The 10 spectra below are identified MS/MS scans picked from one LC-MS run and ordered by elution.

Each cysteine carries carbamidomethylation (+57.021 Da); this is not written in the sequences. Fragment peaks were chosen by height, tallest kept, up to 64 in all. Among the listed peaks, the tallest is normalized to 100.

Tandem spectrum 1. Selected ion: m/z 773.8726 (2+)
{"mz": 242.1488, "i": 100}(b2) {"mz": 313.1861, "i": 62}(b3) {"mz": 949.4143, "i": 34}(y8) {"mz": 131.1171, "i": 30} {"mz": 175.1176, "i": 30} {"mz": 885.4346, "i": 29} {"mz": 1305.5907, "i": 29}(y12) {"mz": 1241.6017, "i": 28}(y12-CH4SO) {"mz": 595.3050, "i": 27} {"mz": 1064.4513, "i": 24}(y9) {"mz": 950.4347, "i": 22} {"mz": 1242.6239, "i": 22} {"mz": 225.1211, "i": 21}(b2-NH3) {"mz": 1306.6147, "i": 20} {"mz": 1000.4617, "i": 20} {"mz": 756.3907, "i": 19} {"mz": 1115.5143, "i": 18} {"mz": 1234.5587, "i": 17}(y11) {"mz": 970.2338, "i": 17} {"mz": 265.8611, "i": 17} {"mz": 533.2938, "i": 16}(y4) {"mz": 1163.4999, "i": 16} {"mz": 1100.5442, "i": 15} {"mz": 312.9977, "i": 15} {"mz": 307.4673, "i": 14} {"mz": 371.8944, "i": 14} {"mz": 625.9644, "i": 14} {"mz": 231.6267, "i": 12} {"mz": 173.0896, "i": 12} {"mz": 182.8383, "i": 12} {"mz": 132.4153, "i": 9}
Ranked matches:
1) LQAAVDGPM[Oxidation]DKKEE (confidence 90%)
Calculated monoisotopic mass: 1545.7345 Da | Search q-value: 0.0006 | From protein: B-cell receptor-associated protein 31 (BCAP31, P51572) | Protein positions: 233-246 | Taxon: Homo sapiens | Residues the ladder does not order: L1-Q2, A4-V5, G7-D10, K11-E14

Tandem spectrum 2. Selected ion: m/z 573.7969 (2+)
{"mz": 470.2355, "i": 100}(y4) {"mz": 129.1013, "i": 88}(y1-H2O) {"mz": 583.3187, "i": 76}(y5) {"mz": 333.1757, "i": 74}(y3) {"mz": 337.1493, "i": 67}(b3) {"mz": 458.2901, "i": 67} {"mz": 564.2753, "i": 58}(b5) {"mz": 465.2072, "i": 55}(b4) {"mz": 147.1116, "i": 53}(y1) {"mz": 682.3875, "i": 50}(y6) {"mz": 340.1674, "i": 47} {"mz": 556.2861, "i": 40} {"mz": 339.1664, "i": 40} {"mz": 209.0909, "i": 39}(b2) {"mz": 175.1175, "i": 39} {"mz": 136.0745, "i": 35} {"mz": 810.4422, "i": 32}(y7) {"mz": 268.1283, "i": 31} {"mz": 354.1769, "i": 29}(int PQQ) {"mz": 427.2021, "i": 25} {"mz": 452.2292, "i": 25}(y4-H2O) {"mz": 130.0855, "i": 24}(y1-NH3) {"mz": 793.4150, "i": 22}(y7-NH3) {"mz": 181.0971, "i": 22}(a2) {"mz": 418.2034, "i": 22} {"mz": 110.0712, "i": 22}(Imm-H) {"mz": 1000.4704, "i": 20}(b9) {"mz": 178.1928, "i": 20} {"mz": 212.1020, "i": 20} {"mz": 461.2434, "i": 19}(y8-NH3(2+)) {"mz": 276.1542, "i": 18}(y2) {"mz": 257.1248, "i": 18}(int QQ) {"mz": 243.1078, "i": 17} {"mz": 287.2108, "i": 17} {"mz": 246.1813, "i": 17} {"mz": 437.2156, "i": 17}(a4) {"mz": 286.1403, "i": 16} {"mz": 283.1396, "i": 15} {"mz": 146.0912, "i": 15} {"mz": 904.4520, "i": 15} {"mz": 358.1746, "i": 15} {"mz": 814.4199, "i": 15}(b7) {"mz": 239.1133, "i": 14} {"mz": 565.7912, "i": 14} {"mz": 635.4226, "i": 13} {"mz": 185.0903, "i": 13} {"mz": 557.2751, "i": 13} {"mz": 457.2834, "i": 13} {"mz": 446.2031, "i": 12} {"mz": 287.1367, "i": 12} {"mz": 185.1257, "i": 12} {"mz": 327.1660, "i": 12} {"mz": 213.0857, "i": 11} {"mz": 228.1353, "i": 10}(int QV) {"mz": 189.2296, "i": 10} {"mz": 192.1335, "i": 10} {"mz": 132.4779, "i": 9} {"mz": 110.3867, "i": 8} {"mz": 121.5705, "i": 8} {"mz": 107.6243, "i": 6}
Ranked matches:
1) [Gln->pyro-Glu]-QPQQVIHGEK (confidence 99%)
Calculated monoisotopic mass: 1145.5829 Da | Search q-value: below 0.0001 | From protein: Integrin alpha-3 (ITGA3, P26006) | Protein positions: 412-421 | Taxon: Homo sapiens | Residues the ladder does not order: Q1-P2

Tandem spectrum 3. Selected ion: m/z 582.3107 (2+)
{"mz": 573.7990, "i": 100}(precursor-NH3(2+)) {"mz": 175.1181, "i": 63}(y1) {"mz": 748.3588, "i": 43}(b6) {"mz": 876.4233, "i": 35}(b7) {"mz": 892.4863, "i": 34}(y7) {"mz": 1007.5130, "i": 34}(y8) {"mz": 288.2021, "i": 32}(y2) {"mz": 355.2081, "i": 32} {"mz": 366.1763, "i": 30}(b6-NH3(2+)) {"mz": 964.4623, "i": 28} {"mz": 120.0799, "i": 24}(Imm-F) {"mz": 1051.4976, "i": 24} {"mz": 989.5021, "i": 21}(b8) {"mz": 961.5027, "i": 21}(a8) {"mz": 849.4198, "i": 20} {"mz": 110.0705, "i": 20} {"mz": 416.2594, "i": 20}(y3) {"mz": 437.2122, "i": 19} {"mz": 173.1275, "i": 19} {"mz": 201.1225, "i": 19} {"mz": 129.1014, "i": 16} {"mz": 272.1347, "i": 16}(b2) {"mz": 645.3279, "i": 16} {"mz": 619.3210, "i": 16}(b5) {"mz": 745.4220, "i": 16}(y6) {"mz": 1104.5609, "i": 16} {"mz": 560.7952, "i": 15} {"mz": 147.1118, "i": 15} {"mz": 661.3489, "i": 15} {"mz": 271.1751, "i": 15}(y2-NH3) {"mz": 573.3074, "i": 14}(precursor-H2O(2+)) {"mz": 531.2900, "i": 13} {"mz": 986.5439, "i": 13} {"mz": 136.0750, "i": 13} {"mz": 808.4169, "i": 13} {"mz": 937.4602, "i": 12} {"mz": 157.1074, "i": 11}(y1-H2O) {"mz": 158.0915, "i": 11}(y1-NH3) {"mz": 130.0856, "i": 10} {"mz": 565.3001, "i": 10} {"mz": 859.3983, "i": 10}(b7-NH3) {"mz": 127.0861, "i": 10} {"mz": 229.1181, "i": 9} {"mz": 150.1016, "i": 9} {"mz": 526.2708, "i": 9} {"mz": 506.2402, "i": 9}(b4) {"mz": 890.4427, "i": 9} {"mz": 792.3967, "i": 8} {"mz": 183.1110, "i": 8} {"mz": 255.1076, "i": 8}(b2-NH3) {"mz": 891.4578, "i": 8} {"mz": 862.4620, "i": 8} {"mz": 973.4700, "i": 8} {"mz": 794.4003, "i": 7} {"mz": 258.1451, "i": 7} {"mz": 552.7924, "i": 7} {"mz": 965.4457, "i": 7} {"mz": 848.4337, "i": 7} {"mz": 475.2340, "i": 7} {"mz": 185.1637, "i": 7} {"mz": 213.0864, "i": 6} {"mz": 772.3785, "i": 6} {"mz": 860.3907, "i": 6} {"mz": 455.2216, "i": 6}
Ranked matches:
1) RDFSLEQLR (confidence 99%)
Calculated monoisotopic mass: 1162.6095 Da | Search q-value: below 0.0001 | From protein: Membrane-associated progesterone receptor component 2 (PGRMC2, O15173) | Protein positions: 101-109 | Taxon: Homo sapiens | Residues the ladder does not order: none
Apparently also in the isolation window: LSDGFNGADLR, 2+, precursor 582.78. Ions: b2 201.1225, y5 531.2900, y6 645.3279, y7 792.3967, y8 849.4198

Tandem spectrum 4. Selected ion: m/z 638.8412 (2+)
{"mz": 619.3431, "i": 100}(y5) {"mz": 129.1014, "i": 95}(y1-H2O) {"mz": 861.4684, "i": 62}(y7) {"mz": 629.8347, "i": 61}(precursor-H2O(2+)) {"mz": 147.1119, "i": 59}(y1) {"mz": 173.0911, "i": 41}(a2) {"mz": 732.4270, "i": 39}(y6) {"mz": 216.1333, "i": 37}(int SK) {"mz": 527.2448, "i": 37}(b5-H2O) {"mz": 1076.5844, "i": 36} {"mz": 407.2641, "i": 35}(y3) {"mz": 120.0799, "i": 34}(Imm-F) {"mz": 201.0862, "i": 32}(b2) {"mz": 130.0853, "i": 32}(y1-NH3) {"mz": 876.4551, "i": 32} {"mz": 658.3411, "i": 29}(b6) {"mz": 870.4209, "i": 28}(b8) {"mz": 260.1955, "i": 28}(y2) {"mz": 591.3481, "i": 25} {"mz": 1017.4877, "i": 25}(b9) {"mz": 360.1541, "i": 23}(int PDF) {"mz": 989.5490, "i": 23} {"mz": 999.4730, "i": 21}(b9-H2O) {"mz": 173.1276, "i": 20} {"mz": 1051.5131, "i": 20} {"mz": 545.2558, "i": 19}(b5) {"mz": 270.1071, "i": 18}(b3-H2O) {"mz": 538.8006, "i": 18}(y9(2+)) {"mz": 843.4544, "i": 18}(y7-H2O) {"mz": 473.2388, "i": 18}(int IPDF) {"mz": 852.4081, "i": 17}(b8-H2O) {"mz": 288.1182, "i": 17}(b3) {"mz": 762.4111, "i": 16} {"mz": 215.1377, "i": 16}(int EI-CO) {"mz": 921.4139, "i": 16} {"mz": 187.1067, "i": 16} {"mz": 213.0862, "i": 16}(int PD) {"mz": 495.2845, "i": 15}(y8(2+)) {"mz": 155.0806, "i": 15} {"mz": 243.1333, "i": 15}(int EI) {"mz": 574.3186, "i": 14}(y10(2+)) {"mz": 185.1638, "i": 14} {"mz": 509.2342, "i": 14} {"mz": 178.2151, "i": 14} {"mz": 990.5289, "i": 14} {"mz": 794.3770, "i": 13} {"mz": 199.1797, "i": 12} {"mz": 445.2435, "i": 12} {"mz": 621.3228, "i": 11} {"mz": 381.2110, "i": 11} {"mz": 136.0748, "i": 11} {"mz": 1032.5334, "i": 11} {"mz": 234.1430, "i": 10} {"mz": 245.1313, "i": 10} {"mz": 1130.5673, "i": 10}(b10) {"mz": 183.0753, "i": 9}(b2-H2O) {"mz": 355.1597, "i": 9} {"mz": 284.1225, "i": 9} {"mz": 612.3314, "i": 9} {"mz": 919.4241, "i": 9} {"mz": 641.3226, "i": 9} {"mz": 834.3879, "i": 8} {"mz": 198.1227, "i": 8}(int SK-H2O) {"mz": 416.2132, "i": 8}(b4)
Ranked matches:
1) EASKEIPDFLK (confidence 99%)
Calculated monoisotopic mass: 1275.6711 Da | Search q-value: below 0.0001 | From protein: Retinal-specific phospholipid-transporting ATPase ABCA4 (ABCA4, P78363) | Protein positions: 1597-1607 | Taxon: Homo sapiens | Residues the ladder does not order: P7-D8
Apparently also in the isolation window: AESLNGNPLFSK, 2+, precursor 638.83. Ions: y2 234.1430, y3 381.2110, y5 591.3481, y7 762.4111, y8 876.4551

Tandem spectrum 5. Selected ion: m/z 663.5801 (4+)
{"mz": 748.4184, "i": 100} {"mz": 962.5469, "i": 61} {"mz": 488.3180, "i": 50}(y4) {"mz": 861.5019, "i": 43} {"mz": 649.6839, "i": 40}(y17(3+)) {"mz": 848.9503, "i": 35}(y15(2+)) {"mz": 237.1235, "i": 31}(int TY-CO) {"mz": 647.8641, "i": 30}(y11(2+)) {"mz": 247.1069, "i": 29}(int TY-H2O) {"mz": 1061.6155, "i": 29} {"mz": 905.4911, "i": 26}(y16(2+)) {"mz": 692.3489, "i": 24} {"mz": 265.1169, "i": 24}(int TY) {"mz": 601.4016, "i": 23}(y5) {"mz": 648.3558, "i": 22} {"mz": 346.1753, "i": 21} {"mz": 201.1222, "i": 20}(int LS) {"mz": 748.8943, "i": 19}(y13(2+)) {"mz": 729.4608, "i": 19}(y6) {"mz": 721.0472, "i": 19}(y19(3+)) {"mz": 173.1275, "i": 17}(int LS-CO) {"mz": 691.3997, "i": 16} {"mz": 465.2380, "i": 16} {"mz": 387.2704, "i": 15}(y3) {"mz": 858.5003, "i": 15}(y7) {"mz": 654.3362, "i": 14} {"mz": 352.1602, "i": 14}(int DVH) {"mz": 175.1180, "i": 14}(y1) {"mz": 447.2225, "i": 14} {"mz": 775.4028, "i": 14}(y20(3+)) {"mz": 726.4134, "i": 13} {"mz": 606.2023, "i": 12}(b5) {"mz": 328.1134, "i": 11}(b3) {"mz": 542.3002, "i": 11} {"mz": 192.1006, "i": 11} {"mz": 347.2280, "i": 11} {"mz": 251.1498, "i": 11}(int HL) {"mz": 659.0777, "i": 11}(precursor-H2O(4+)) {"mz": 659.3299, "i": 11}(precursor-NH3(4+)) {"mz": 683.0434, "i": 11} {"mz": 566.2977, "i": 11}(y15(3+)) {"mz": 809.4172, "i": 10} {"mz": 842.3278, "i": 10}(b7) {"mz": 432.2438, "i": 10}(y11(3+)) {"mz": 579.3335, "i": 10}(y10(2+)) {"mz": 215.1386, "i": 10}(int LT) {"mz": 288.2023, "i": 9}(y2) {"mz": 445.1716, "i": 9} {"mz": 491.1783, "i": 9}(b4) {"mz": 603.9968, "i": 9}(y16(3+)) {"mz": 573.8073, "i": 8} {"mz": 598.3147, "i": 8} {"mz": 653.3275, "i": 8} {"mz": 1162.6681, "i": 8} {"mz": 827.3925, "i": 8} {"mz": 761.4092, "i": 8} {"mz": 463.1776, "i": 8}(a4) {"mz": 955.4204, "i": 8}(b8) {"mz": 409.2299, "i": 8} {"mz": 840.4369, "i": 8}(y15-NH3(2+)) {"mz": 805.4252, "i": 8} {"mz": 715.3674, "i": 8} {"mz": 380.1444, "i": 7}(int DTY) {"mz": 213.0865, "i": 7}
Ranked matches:
1) [Gln->pyro-Glu]-QDTYDVHLSLSDHGNKEQLTVIR (confidence 99%)
Calculated monoisotopic mass: 2650.2987 Da | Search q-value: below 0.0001 | From protein: Cadherin-3 (CDH3, P22223) | Protein positions: 612-634 | Taxon: Homo sapiens | Residues the ladder does not order: Q1-T3, S9-L10, S11-D12, G14-K16

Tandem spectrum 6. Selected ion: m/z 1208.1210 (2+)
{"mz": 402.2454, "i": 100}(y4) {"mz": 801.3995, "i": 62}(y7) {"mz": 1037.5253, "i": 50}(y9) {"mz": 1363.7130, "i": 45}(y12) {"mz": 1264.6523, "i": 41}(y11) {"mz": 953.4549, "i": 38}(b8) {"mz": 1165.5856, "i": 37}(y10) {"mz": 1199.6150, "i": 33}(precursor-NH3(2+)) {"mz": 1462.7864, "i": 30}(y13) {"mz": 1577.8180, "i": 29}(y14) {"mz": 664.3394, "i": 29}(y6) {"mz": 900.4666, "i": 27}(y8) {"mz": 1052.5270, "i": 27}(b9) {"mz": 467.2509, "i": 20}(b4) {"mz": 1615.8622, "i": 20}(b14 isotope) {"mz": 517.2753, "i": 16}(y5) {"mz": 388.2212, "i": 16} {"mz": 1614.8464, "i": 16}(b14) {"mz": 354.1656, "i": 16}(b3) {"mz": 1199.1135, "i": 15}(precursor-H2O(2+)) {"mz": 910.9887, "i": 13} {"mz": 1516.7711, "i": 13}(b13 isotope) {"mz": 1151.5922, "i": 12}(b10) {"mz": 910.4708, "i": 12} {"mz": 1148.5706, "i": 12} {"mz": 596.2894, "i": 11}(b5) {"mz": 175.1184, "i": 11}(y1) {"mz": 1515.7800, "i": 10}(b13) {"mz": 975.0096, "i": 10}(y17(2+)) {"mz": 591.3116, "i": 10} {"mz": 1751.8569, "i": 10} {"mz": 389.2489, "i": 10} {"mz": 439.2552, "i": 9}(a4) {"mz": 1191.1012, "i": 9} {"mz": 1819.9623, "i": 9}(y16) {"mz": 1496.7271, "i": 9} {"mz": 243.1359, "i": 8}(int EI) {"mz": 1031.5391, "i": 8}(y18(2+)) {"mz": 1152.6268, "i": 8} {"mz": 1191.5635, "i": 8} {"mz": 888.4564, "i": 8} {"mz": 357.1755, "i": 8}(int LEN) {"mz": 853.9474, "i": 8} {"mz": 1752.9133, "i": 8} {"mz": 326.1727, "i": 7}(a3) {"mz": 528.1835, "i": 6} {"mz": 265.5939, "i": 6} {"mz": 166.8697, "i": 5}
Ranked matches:
1) [Gln->pyro-Glu]-QEILENKDVVVQHVHFDGLGR (confidence 99%)
Calculated monoisotopic mass: 2414.2343 Da | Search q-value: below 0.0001 | From protein: Sorting and assembly machinery component 50 homolog (SAMM50, Q9Y512) | Protein positions: 37-57 | Taxon: Homo sapiens | Residues the ladder does not order: Q1-I3, N6-K7, G18-G20

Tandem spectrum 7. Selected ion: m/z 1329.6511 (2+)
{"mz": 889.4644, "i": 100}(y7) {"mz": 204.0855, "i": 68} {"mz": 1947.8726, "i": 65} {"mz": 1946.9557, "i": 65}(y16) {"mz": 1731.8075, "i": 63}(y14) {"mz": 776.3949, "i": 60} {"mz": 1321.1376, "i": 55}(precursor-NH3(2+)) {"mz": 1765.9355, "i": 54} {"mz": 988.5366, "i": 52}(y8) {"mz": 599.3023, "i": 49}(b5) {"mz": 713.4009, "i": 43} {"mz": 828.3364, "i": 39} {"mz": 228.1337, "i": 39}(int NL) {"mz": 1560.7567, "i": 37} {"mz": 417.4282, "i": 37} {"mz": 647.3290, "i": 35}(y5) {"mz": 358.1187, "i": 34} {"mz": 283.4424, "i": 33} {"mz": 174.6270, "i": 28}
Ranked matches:
1) ELENLLSQEEEENIVLEEENKK (confidence 90%)
Calculated monoisotopic mass: 2657.2920 Da | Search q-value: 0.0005 | From protein: Golgin subfamily B member 1 (GOLGB1, Q14789) | Protein positions: 2412-2433 | Taxon: Homo sapiens | Residues the ladder does not order: E1-L5, S7-Q8, E9-I14, L16-E17, E18-K22

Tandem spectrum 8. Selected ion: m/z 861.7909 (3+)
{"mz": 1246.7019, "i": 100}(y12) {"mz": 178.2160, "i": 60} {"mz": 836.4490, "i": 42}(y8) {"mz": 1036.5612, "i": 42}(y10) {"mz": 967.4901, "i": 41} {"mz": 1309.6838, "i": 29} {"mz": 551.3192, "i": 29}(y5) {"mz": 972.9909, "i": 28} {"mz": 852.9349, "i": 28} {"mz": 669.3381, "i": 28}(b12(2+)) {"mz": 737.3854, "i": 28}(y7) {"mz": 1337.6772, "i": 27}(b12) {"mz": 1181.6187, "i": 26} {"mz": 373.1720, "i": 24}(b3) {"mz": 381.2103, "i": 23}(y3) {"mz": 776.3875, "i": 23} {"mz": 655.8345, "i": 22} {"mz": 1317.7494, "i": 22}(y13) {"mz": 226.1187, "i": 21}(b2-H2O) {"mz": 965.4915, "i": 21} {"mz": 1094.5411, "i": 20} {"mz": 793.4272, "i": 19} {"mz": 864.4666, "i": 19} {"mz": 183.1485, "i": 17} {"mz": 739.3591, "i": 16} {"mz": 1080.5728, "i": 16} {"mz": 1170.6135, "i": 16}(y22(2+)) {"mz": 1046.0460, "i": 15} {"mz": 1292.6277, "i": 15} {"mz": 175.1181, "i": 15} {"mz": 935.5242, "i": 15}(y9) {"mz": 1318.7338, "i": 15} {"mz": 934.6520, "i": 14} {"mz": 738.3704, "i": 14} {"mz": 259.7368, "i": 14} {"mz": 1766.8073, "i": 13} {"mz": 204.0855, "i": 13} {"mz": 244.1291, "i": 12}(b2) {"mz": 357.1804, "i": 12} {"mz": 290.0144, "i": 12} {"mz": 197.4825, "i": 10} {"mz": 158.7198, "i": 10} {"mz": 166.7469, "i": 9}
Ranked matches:
1) DKETGDIKELHAPLTVVADGLFSK (confidence 90%)
Calculated monoisotopic mass: 2582.3592 Da | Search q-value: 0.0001 | From protein: Squalene monooxygenase (SQLE, Q14534) | Protein positions: 267-290 | Taxon: Homo sapiens | Residues the ladder does not order: D1-K2, T4-H11, P13-L14, A18-D19, G20-L21, F22-K24

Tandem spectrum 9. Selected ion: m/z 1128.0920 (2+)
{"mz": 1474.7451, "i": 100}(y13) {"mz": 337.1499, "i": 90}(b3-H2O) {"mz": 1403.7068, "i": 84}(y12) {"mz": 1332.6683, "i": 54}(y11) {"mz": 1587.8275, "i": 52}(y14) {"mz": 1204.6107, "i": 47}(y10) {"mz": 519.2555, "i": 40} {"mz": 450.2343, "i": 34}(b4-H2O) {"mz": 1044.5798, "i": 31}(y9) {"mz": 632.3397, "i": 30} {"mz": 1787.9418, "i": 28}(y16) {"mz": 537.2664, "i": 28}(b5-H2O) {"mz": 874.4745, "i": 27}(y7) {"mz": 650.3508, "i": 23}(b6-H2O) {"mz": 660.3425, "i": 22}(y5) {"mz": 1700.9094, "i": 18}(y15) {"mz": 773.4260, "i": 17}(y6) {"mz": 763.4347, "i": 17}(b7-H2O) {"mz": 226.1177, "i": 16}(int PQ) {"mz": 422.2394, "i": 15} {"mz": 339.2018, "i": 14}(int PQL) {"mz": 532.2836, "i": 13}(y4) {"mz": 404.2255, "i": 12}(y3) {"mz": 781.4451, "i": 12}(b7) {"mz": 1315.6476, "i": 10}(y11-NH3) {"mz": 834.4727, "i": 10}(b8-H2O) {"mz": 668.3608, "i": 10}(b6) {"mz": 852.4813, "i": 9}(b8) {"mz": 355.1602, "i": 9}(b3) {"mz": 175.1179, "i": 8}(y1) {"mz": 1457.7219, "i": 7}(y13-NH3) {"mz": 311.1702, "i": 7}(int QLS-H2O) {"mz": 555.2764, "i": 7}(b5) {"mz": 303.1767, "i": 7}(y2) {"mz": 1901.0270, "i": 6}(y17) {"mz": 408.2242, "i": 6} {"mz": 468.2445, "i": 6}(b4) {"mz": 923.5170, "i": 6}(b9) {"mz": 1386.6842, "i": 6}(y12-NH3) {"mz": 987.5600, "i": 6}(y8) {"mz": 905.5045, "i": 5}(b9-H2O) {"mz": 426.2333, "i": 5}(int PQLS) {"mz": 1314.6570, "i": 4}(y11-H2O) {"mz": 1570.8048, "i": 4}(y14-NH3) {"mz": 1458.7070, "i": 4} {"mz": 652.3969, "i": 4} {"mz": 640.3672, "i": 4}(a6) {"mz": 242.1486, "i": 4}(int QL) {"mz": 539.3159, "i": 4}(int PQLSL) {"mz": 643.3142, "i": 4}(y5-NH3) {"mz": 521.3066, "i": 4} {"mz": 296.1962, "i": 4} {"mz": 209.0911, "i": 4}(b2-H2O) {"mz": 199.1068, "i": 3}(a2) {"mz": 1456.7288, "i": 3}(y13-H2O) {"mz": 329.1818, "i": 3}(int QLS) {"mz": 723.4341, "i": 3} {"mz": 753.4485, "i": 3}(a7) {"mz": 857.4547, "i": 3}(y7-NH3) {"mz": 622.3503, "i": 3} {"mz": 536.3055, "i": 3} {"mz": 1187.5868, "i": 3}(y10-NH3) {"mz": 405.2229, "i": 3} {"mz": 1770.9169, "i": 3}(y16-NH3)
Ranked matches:
1) EPQLSLLAAQCGLTLQQTQR (confidence 99%)
Calculated monoisotopic mass: 2254.1740 Da | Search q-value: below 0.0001 | From protein: Ceramide synthase 4 (CERS4, Q9HA82) | Protein positions: 97-116 | Taxon: Homo sapiens | Residues the ladder does not order: E1-Q3

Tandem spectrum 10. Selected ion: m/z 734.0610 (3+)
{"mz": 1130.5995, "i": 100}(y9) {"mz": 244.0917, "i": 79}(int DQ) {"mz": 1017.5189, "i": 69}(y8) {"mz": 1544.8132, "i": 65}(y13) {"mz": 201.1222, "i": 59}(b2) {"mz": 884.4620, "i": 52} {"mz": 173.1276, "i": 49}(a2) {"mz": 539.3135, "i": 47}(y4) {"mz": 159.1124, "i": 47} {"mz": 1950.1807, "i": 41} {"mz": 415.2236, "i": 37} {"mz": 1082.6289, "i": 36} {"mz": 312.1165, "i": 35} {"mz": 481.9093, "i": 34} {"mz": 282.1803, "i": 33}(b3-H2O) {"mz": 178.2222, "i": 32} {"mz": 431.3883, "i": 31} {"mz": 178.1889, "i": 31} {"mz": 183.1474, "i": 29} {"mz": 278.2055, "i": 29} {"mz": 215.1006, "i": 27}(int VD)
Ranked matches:
1) ISVDQITDVVLYSLDKYTK (confidence 90%)
Calculated monoisotopic mass: 2199.1675 Da | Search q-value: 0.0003 | From protein: Arrestin-C (ARR3, P36575) | Protein positions: 230-248 | Taxon: Homo sapiens | Residues the ladder does not order: I1-S2, V3-I6, T7-V10, Y12-D15, K16-K19

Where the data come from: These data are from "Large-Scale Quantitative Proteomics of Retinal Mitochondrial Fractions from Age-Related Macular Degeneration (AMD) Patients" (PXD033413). The sample analysed here came from Homo sapiens. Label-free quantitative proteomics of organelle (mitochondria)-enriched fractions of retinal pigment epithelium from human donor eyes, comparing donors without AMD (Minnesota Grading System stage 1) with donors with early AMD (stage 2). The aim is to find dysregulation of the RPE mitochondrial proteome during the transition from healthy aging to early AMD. Recorded for this sample: material: retinal pigment epithelium, organelle-enriched fraction; clinical group: early AMD (Minnesota Grading System stage 2). The digestion used trypsin. Source instrument: Orbitrap Fusion Lumos.